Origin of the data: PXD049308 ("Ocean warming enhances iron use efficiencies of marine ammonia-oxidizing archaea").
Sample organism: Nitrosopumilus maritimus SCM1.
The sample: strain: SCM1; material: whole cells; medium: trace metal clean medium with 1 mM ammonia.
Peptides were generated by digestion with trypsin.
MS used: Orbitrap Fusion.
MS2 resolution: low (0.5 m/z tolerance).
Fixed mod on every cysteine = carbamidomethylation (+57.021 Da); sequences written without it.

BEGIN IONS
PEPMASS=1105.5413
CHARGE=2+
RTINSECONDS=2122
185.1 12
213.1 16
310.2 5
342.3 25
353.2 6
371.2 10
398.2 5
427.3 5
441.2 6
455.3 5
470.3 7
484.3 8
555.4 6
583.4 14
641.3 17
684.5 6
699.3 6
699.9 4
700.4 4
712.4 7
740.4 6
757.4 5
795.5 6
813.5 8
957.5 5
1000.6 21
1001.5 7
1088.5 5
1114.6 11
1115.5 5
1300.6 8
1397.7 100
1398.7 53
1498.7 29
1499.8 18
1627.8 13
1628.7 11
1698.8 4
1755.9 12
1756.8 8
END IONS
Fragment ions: {"310.2": "y2 +YK", "441.2": "y3 +M", "641.3": "y5 +AE", "740.4": "y6 +V", "1000.6": "y8 +PY", "1114.6": "y9 +N", "1300.6": "y11 +GE", "1397.7": "y12 +P", "699.3": "y12^2", "1498.7": "y13 +T", "1627.8": "y14 +E", "1698.8": "y15 +A", "1755.9": "y16 +G", "213.1": "b2 +LV", "342.3": "b3 +E", "455.3": "b4 +L", "583.4": "b6 +GA", "712.4": "b7 +E", "813.5": "b8 +T", "795.5": "b8-H2O", "185.1": "a2", "427.3": "a4", "484.3": "a5", "555.4": "a6", "684.5": "a7", "1001.5": "y8+i", "1115.5": "y9+i", "1398.7": "y12+i", "1499.8": "y13+i", "1628.7": "y14+i", "1756.8": "y16+i"}
Matches:
#1 LVELGAETPGENPYVAEMYK [confident, 99%]
Formula: C99H152N22O33S
Theoretical neutral mass: 2209.0613 Da
Intensity explained: 90%
Backbone bonds with an ion: 14 of 19
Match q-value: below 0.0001
Precursor neutral mass: 2209.068 Da